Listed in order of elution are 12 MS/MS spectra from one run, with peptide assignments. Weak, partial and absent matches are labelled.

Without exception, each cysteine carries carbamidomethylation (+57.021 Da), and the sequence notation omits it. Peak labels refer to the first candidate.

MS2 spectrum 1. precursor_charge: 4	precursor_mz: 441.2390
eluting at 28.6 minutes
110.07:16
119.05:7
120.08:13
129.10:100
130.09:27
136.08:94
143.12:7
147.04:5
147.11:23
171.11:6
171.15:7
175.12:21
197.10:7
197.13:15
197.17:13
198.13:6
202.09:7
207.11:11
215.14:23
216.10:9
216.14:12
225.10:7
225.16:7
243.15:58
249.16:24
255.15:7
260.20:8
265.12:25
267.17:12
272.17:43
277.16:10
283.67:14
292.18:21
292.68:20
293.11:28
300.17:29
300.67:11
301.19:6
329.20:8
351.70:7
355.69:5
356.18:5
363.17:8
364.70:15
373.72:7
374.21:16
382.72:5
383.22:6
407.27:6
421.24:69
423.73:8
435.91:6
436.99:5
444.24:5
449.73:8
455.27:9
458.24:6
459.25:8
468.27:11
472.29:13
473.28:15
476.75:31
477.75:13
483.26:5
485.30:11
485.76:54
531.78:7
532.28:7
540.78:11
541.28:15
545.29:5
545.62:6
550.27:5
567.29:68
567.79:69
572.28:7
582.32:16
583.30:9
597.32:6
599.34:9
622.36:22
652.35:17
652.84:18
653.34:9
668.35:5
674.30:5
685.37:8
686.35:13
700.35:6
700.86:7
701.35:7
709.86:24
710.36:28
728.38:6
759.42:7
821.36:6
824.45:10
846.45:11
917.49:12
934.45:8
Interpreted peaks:
y1 +R	175.12
y2 +P	272.17
y4 +GR	485.30
y4++	243.15
y5 +N	599.34
y5++	300.17
y6 +E	728.38
y6++	364.70
y7++ +I	421.24
y8++ +E	485.76
y9++ +Y	567.29
y11++ +GL	652.35
y12++ +N[Deamidated]	709.86
b2 +KS	216.14
y2-NH3	255.15
y4-NH3	468.27
y5-NH3	582.32
y6-H2O++	355.69
y6-NH3++	356.18
y7-NH3	824.45
y8-H2O++	476.75
y12-H2O++	700.86
y12-NH3++	701.35
b2-H2O	198.13
precursor-NH3++++	436.99
int GL-CO	143.12
int GL	171.11
int LY-CO	249.16
int YE-CO	265.12
int LY	277.16
int YE	293.11
imm. Y	136.08
y9++ 13C	567.79
y11++ 13C	652.84
y12++ 13C	710.36
Proposed peptides:
  KSKN[Deamidated]GLYEIENGRPR, 99%
Mods: deamidation on N4 | Formula: C75H124N24O25 | Intensity explained: 54% | Measured neutral mass: 1760.927 Da
Looks chimeric with: KLYASHSQFIK (3+), giving y1 147.11, y2 260.20, y3 407.27, y5 622.36, y6 759.42, y7 846.45, y8 917.49

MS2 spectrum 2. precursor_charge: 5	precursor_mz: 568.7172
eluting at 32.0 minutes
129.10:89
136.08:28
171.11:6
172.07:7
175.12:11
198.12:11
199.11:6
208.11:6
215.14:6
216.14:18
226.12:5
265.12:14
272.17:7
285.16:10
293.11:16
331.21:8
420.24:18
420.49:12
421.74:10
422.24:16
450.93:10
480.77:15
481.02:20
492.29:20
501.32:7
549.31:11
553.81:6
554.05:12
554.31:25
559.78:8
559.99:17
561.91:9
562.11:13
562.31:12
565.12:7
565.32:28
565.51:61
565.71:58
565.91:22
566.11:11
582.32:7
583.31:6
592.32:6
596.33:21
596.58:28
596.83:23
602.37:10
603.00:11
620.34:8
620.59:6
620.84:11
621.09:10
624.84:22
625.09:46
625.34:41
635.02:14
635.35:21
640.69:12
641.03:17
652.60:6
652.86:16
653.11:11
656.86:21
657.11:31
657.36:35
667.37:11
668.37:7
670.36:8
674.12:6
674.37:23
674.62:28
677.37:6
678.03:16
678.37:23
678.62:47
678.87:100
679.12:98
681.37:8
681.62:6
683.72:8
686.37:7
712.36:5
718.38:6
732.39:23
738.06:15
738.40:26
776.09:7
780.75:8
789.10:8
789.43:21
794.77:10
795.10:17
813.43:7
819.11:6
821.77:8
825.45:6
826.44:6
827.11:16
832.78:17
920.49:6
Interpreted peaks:
y1 +R	175.12
y3 +VG	331.21
y5 +GL	501.32
y6 +T	602.37
y10++	492.29
y11++ +N	549.31
y13+++ +PR	450.93
y16+++ +NGR	559.99
y17+++ +E	603.00
y18+++ +I	640.69
y19+++ +E	683.72
y20+++ +Y	738.06
y22+++ +GL	794.77
y23+++ +N	832.78
b2 +KS	216.14
b8	920.49
y13-NH3++	667.37
b2-H2O	198.12
b2-NH3	199.11
precursor-H2O^5	565.12
precursor-NH3^5	565.32
imm. Y	136.08
precursor-NH3^5 13C	565.51
precursor-NH3^5 13C2	565.71
precursor-NH3^5 13C3	565.91
y18+++ 13C	641.03
y20+++ 13C	738.40
y22+++ 13C	795.10
Proposed peptides:
  KSKNGLYEIENGRPRNPAGRTGLVGR, 99%
Mods: none | Formula: C120H203N43O37 | Intensity explained: 28% | Measured neutral mass: 2838.550 Da

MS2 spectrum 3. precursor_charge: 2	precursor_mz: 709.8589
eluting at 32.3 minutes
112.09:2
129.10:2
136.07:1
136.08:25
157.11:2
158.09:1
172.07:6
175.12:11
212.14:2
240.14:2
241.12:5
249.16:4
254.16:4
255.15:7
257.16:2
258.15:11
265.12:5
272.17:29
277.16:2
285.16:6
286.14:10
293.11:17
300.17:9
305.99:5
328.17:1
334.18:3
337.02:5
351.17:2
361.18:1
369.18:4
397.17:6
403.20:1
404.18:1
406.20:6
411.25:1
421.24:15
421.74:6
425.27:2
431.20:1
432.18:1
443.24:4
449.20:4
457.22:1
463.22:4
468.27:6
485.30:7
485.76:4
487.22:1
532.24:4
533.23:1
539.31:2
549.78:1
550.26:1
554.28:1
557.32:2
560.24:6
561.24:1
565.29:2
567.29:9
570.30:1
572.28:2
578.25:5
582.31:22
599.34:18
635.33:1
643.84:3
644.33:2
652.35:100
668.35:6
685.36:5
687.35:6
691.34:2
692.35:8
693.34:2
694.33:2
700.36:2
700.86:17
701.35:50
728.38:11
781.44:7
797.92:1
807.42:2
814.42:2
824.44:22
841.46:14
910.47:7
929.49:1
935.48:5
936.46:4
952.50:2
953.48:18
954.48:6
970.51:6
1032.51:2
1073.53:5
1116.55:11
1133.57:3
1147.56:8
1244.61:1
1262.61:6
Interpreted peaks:
y1 +R	175.12
y2 +P	272.17
y4 +GR	485.30
y5 +N	599.34
y6 +E	728.38
y7 +I	841.46
y7++	421.24
y8 +E	970.51
y8++	485.76
y9 +Y	1133.57
y9++	567.29
y11++ +GL	652.35
b3 +N[Deamidated]GL	286.14
b4 +Y	449.20
b5 +E	578.25
b6 +I	691.34
b10	1147.56
b11 +P	1244.61
y1-H2O	157.11
y1-NH3	158.09
y2-H2O	254.16
y2-NH3	255.15
y3-NH3	411.25
y4-NH3	468.27
y5-NH3	582.31
y7-NH3	824.44
y8-H2O	952.50
y8-NH3	953.48
y9-NH3	1116.55
y11-NH3++	643.84
b4-H2O	431.20
b4-NH3	432.18
b5-H2O	560.24
a3	258.15
a5	550.26
precursor-H2O++	700.86
precursor-NH3++	701.35
int NG	172.07
int LY-CO	249.16
int YE-CO	265.12
int LY	277.16
int YE	293.11
int NGR	328.17
int GLY	334.18
int LYE	406.20
int ENGR	457.22
int GLYE	463.22
imm. R-NH3	112.09
imm. Y	136.08
Proposed peptides:
  N[Deamidated]GLYEIENGRPR, 99%
Mods: deamidation on N1 | Formula: C60H95N19O21 | Intensity explained: 76% | Measured neutral mass: 1417.703 Da

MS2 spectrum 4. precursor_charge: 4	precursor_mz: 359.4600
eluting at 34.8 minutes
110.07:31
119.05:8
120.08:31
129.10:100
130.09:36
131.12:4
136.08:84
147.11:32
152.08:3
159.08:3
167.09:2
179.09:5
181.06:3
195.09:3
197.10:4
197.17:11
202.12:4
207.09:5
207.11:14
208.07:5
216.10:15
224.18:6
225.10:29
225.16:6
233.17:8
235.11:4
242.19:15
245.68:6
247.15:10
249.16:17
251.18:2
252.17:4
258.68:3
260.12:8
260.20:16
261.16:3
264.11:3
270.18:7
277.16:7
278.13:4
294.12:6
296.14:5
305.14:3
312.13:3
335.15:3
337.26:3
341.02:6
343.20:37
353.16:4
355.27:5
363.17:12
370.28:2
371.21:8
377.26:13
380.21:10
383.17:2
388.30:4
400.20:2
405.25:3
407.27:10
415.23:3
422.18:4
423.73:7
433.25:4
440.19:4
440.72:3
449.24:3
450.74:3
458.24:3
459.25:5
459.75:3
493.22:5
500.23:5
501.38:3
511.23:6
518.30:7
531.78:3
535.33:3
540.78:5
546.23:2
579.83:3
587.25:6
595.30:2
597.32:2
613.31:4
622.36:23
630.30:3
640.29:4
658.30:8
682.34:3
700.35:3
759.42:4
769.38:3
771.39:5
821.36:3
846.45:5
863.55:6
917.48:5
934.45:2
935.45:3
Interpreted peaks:
y1 +K	147.11
y2 +I	260.20
y3 +F	407.27
y4 +Q	535.33
y5 +S	622.36
y6 +H	759.42
y6++	380.21
y7 +S	846.45
y7++	423.73
y9++ +YA	540.78
y10++ +L	597.32
b2 +LK	242.19
b3 +L	355.27
y1-H2O	129.10
y1-NH3	130.09
y4-NH3	518.30
y6-H2O++	371.21
y9-H2O++	531.78
b2-H2O	224.18
b2-NH3	225.16
b3-H2O	337.26
int AS	159.08
int SH-CO	197.10
int SH-H2O	207.09
int YA-CO	207.11
int SQ	216.10
int SH	225.10
int FI-CO	233.17
int YA	235.11
int LY-CO	249.16
int FI	261.16
int LY	277.16
int ASH-H2O	278.13
int SHS-H2O	294.12
int ASH	296.14
int SHS	312.13
int HSQ-H2O	335.15
int HSQ	353.16
int SQF	363.17
int ASHS	383.17
int KLY	405.25
int SHSQ	440.19
int HSQF	500.23
imm. H	110.07
imm. F	120.08
imm. Y	136.08
Proposed peptides:
  LKLYASHSQFIK, 99%
Mods: none | Formula: C68H107N17O17 | Intensity explained: 69% | Measured neutral mass: 1433.811 Da

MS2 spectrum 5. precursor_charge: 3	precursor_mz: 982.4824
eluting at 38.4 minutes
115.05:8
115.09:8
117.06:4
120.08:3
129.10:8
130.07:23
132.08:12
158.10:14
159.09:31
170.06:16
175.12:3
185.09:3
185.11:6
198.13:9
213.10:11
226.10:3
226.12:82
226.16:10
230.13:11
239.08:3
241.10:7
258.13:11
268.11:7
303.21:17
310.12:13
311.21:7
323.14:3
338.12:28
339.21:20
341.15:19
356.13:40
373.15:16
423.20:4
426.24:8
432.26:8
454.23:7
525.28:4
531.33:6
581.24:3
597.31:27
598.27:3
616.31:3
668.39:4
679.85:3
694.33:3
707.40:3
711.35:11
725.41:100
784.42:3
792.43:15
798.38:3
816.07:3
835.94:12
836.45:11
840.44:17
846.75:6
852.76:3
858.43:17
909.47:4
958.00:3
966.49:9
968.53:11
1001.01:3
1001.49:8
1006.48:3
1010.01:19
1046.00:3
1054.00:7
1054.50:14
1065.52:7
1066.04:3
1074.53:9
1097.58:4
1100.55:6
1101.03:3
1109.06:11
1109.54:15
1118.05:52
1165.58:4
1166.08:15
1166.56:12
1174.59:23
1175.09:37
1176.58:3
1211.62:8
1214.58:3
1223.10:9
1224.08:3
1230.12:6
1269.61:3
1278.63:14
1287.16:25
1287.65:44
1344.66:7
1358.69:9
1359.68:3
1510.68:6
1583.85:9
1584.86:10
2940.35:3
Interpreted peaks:
y2 +RK	303.21
y3 +E	432.26
y4 +V	531.33
y5 +H	668.39
y6 +G	725.41
y7 +D	840.44
y8 +K	968.53
y9 +E	1097.58
y10 +N	1211.62
y11 +F	1358.69
y11++	679.85
y13 +PK	1583.85
y13++	792.43
y14++ +S	835.94
y15++ +F	909.47
y16++ +N	966.49
y17++ +S	1010.01
y18++ +E	1074.53
y19++ +S	1118.05
y20++ +I	1174.59
y22++ +PQ	1287.16
y22+++	858.43
y23++ +D	1344.66
b2 +WA	258.13
b3 +D	373.15
b5 +PQ	598.27
b6 +I	711.35
b7 +S	798.38
y1-H2O	129.10
y6-H2O	707.40
y10-H2O++	597.31
y17-H2O++	1001.01
y17-NH3++	1001.49
y18-H2O++	1065.52
y19-H2O++	1109.06
y19-NH3++	1109.54
y20-H2O++	1165.58
y20-NH3++	1166.08
y21-NH3++	1230.12
y22-NH3++	1278.63
b5-NH3	581.24
b6-NH3	694.33
a2	230.13
int SP	185.09
int PQ-CO	198.13
int PQ	226.12
int PK	226.16
int PQI	339.21
int DPQ	341.15
int GHVE	423.20
int PQIS	426.24
int DPQI	454.23
int PKFNE	616.31
imm. F	120.08
imm. W	159.09
y20++ 13C	1175.09
y22++ 13C	1287.65
y13 13C	1584.86
Proposed peptides:
  WADPQISESNFSPKFNEKDGHVERK, 99%
Mods: none | Formula: C130H193N37O42 | Intensity explained: 72% | Measured neutral mass: 2944.425 Da

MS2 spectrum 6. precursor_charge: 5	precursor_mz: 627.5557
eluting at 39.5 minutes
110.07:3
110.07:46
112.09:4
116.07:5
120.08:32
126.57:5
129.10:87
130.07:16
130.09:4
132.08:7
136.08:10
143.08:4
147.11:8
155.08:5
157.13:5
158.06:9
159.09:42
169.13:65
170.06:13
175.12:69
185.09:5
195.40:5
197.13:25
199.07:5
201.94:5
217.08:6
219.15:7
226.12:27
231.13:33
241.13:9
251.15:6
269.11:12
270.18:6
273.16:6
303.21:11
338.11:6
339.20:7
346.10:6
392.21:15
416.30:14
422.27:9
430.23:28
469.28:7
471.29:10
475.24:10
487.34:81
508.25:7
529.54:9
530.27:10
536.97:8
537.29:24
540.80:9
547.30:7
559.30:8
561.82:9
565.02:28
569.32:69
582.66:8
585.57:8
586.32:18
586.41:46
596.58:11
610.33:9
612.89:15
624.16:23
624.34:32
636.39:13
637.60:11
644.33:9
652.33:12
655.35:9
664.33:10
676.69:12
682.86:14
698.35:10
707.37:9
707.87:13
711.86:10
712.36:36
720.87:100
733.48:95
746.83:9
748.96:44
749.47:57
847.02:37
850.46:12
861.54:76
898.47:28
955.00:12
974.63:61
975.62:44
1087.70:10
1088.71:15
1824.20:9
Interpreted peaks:
y1 +R	175.12
y2 +K	303.21
y3 +I	416.30
y4 +A	487.34
y5 +V	586.41
y6 +F	733.48
y7 +Q	861.54
y8 +L	974.63
y9 +I	1087.70
y10++ +H	612.89
y13++ +SGK	748.96
y15++ +PV	847.02
y15+++	565.02
b4	586.32
b9++	530.27
b11++ +IM	652.33
b12++ +H	720.87
b17++	955.00
b12-H2O++	711.86
b12-NH3++	712.36
int PV-CO	169.13
int PV	197.13
int HI	251.15
int MH	269.11
int SGK	273.16
int PVSGK	469.28
imm. H	110.07
imm. R-NH3	112.09
imm. F	120.08
imm. W	159.09
y9 13C	1088.71
Proposed peptides:
  WKRDSSGNKIMHPVSGKHILQFVAIKR isolated at M+1, 90%
Mods: none | Formula: C141H230N44O35S | Intensity explained: 54% | Measured neutral mass: 3132.742 Da (M+1 peak)

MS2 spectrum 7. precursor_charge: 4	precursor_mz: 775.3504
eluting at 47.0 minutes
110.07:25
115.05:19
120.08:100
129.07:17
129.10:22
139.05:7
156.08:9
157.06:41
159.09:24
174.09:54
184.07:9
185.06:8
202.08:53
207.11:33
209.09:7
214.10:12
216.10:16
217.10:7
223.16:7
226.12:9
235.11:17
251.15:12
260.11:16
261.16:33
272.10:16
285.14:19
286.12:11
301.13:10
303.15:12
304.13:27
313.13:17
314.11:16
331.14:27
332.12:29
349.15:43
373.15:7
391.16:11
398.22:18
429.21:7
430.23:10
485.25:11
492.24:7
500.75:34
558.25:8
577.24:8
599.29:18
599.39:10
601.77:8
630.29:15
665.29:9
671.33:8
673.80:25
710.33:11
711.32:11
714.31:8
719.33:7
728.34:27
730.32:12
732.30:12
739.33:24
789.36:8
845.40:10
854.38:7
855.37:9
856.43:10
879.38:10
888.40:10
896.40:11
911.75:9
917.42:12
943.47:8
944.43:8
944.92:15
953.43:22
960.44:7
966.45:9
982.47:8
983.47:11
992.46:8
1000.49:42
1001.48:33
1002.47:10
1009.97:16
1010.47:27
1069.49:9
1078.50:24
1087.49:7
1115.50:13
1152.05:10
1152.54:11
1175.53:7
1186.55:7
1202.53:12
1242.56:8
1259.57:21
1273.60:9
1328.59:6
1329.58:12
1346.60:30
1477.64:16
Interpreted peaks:
y2 +NK	261.16
y3 +H	398.22
y4 +S	485.25
y5 +N	599.29
y6 +E	728.34
y7 +K	856.43
y8 +S	943.47
y9 +G	1000.49
y9++	500.75
y10 +N[Deamidated]	1115.50
y11++ +S	601.77
y12 +G	1259.57
y12++	630.29
y13 +S	1346.60
y13++	673.80
y14 +M	1477.64
y14++	739.33
y17++ +TNV	896.40
y18++ +N	953.43
y19++ +L	1009.97
y20++ +H	1078.50
y20+++	719.33
y24+++	888.40
y25+++ +S	917.42
y26+++ +F	966.45
b2 +NS	202.08
b3 +F	349.15
y1-H2O	129.10
y6-H2O	710.33
y9-H2O	982.47
y9-NH3	983.47
y9-NH3++	492.24
y12-NH3	1242.56
y13-H2O	1328.59
y13-NH3	1329.58
y13-NH3++	665.29
y14-H2O++	730.32
y18-NH3++	944.92
y20-H2O++	1069.49
b2-H2O	184.07
b2-NH3	185.06
b3-H2O	331.14
b3-NH3	332.12
b10-H2O	1175.53
a2	174.09
int SF-CO	207.11
int NT	216.10
int SF-H2O	217.10
int HL-CO	223.16
int SF	235.11
int HL	251.15
int FH	285.14
int NTNV	429.21
int SWFH	558.25
imm. H	110.07
imm. F	120.08
imm. W	159.09
y19++ 13C	1010.47
Proposed peptides:
  NSFSSSWFHLNTNVMSGSN[Deamidated]GSKENSHNK, 99%
Mods: deamidation on N19 | Formula: C130H192N40O47S | Intensity explained: 69% | Measured neutral mass: 3097.372 Da

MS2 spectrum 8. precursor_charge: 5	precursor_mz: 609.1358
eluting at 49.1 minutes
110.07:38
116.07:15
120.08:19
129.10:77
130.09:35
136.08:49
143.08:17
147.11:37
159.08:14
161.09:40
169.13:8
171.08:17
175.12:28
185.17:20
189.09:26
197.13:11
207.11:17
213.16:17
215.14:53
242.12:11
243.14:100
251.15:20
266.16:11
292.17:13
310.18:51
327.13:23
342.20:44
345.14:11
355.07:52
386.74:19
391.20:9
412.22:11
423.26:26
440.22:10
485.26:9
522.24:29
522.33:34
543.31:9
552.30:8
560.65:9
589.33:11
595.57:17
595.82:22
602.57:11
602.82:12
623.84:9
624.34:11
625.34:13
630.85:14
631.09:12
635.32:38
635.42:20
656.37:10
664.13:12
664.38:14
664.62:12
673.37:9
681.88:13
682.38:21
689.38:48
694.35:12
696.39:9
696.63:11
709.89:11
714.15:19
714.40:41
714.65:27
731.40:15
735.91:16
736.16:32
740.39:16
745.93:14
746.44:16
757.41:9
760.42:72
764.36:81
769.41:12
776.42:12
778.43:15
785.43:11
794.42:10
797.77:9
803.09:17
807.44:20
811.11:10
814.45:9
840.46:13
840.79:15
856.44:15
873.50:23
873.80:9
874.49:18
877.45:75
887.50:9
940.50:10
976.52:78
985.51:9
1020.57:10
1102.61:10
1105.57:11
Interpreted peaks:
y1 +K	147.11
y2 +Y	310.18
y3 +I	423.26
y4 +V	522.33
y5 +L	635.42
y6++ +H	386.74
y7 +D	887.50
y9 +SQ	1102.61
y10++ +F	625.34
y11++ +L	681.88
y12++ +K	745.93
y13++ +H	814.45
y13+++	543.31
b2 +TS	189.09
b6	673.37
b13++	776.42
b14++ +K	840.46
b14+++	560.65
b19+++	757.41
b20+++ +H	803.09
b21+++ +L	840.79
b22+++ +V	873.80
y1-H2O	129.10
y1-NH3	130.09
y2-H2O	292.17
b2-H2O	171.08
b3-H2O	242.12
a2	161.09
imm. H	110.07
imm. F	120.08
imm. Y	136.08
y11++ 13C	682.38
Proposed peptides:
  TSAEKREIEEKLHKLFSQDHLVIYK, 99%
Mods: none | Formula: C137H221N37O41 | Intensity explained: 32% | Measured neutral mass: 3040.643 Da

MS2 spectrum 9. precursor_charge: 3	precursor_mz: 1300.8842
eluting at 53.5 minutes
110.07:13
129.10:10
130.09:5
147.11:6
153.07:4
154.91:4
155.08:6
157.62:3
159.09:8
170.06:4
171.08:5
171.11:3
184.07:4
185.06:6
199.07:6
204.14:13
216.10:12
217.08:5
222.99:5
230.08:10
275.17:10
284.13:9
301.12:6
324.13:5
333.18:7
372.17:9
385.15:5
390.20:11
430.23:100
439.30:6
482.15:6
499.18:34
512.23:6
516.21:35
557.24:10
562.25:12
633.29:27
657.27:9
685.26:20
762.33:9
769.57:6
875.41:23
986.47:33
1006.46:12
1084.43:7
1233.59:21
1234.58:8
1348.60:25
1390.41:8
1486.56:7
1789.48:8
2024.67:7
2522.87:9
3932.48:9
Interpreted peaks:
y1 +K	147.11
y2 +G	204.14
y3 +A	275.17
y4 +D	390.20
y6 +GD	562.25
y7 +A	633.29
y8 +E	762.33
y9 +L	875.41
y10 +M	1006.46
y12 +NL	1233.59
y13 +D	1348.60
b2 +NT	216.10
b5 +DNA	516.21
y1-H2O	129.10
y1-NH3	130.09
b2-NH3	199.07
b5-NH3	499.18
b6-NH3	685.26
int AV	171.11
int TD	217.08
int DN	230.08
int NAW	372.17
imm. H	110.07
imm. W	159.09
Proposed peptides:
  NTDNAWMETEAVN[Deamidated]YHDETGEIMDNLMLEAGDDAGK, 80%
  NTDNAWMETEAVNYHDETGEIMDNLMLEAGDDAGK isolated at M+1, 5%
Measured neutral mass: 3899.631 Da

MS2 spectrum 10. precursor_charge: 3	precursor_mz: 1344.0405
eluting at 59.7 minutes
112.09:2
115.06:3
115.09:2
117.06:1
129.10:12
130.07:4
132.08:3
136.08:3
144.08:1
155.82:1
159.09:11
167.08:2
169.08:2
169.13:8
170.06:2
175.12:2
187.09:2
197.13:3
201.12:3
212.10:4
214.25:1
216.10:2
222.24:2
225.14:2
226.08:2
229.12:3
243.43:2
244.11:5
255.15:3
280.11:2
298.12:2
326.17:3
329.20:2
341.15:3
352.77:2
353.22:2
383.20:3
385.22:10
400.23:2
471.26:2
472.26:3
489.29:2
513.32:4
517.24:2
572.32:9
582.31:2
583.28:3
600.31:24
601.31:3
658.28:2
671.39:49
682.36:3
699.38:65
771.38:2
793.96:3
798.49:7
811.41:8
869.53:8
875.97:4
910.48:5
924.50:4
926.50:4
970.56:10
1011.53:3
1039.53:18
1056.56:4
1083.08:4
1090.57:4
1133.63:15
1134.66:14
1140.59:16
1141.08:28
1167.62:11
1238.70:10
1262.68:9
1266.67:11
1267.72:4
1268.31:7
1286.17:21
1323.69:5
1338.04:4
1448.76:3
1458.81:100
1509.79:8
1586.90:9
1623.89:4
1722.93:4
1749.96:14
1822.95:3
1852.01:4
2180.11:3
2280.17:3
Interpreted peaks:
y1 +R	175.12
y3 +GP	329.20
y4 +A	400.23
y5 +L	513.32
y8 +VSV	798.49
y9 +A	869.53
y10 +T	970.56
y11 +Y	1133.63
y12 +E	1262.68
y14 +PV	1458.81
y15 +K	1586.90
y15++	793.96
y16 +Y	1749.96
y32++	1822.95
b2 +VE	229.12
b3 +R	385.22
b4 +S	472.26
b5 +Q	600.31
b6 +V	699.38
b8 +PN	910.48
b9 +E	1039.53
b10 +K	1167.62
b11 +V	1266.67
b12 +G	1323.69
b13 +W	1509.79
b18++	1083.08
b19 +D	2280.17
b19++	1140.59
b21++ +YK	1286.17
b24++ +PVE	1448.76
y2-NH3	255.15
y4-NH3	383.20
y17-NH3++	924.50
b5-H2O	582.31
b5-NH3	583.28
b6-NH3	682.36
a2	201.12
a5	572.32
a6	671.39
a9	1011.53
a11	1238.70
precursor-NH3+++	1338.04
int VP-CO	169.13
int VP	197.13
int PN	212.10
int SQ	216.10
int GW	244.11
int PVE	326.17
int PNE	341.15
int NEKV	471.26
imm. R-NH3	112.09
imm. Y	136.08
imm. W	159.09
b19++ 13C	1141.08
Proposed peptides:
  VERSQVPNEKVGWLVEWQDYKPVEYTAVSVLAGPR isolated at M+1, 90%
Mods: none | Formula: C184H282N48O54 | Intensity explained: 82% | Measured neutral mass: 4029.100 Da (M+1 peak)

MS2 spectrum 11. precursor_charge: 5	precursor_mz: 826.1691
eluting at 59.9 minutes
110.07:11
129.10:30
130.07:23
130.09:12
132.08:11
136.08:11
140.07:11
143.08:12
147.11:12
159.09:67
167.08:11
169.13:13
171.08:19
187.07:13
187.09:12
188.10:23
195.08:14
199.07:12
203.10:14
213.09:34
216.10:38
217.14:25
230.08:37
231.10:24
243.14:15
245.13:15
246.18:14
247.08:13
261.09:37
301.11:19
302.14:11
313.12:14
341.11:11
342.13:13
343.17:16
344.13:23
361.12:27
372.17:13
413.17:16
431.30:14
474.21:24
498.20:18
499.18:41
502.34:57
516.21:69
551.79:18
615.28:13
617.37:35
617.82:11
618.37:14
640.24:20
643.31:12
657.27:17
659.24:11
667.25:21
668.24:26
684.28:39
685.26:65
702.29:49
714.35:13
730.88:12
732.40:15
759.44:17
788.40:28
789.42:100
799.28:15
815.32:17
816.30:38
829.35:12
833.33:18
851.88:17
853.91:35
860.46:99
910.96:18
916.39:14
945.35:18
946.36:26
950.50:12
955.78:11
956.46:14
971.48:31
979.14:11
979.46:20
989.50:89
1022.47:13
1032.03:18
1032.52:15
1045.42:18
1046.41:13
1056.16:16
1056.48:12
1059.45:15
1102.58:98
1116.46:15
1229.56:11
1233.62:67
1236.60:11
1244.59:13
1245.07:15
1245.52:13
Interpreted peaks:
y1 +K	147.11
y2 +V	246.18
y4 +GK	431.30
y5 +A	502.34
y7 +DD	732.40
y8 +G	789.42
y9 +A	860.46
y10 +E	989.50
y11 +L	1102.58
y11++	551.79
y12 +M	1233.62
y14++ +NL	730.88
y16++ +MD	853.91
b2 +NT	216.10
b5 +DNA	516.21
b6 +W	702.29
b7 +M	833.33
y1-H2O	129.10
y1-NH3	130.09
y10-H2O	971.48
b2-NH3	199.07
b3-H2O	313.12
b5-H2O	498.20
b5-NH3	499.18
b6-H2O	684.28
b6-NH3	685.26
b7-H2O	815.32
b7-NH3	816.30
b8-NH3	945.35
b9-H2O	1045.42
a2	188.10
int GE	187.07
int ET-CO	203.10
int ET-H2O	213.09
int IM-CO	217.14
int DN	230.08
int ET	231.10
int EI	243.14
int IM	245.13
int MD	247.08
int ME	261.09
int DNA	301.11
int DNL	343.17
int MDN	361.12
int NAW	372.17
int IMDN	474.21
imm. H	110.07
imm. Y	136.08
imm. W	159.09
Proposed peptides:
  NTDNAWMETEAVNYHDETGEIMDNLMLEAGDDAGKVK, 99%
Mods: none | Formula: C172H264N46O66S3 | Intensity explained: 67% | Measured neutral mass: 4125.809 Da

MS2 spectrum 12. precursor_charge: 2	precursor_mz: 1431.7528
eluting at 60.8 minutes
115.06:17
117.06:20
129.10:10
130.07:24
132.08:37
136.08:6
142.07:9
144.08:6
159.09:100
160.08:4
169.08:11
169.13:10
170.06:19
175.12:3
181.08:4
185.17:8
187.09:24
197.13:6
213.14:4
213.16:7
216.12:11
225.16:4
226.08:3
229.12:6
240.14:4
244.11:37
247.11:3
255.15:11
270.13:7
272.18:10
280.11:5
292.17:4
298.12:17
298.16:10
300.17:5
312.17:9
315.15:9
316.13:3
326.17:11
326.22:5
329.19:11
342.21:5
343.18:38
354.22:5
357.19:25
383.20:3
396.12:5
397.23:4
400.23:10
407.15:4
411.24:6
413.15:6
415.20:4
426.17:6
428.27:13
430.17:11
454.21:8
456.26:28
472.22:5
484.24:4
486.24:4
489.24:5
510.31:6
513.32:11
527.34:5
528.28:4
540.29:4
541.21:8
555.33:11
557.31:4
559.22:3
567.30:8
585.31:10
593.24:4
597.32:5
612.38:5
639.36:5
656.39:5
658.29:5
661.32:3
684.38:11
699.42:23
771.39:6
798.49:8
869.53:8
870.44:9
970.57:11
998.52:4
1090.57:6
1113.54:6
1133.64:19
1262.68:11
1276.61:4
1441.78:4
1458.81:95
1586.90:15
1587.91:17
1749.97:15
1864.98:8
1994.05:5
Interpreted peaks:
y1 +R	175.12
y2 +P	272.18
y3 +G	329.19
y4 +A	400.23
y5 +L	513.32
y6 +V	612.38
y7 +S	699.42
y8 +V	798.49
y9 +A	869.53
y10 +T	970.57
y11 +Y	1133.64
y12 +E	1262.68
y14 +PV	1458.81
y15 +K	1586.90
y16 +Y	1749.97
y17 +D	1864.98
b3 +VGW	343.18
b4 +L	456.26
b5 +V	555.33
b6 +E	684.38
b8 +WQ	998.52
b9 +D	1113.54
b10 +Y	1276.61
y2-NH3	255.15
y3-NH3	312.17
y4-NH3	383.20
y14-NH3	1441.78
a2	129.10
a4	428.27
a5	527.34
a6	656.39
int PV-CO	169.13
int LV-CO	185.17
int PV	197.13
int LV	213.16
int GW-CO	216.12
int VE	229.12
int GW	244.11
int YK	292.17
int WL	300.17
int WQ	315.15
int PVE	326.17
int LVE	342.21
int GWL	357.19
int VEW	415.20
int WQD	430.17
int PVEY	489.24
int EWQD	559.22
int WQDY	593.24
int PVEYTA	661.32
imm. Y	136.08
imm. W	159.09
y15 13C	1587.91
Proposed peptides:
  VGWLVEWQDYKPVEYTAVSVLAGPR, 99%
Mods: none | Formula: C135H200N32O37 | Intensity explained: 65% | Measured neutral mass: 2861.491 Da

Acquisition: The sample was prepared from Homo sapiens. Digested with trypsin. Method used for fragmentation: HCD.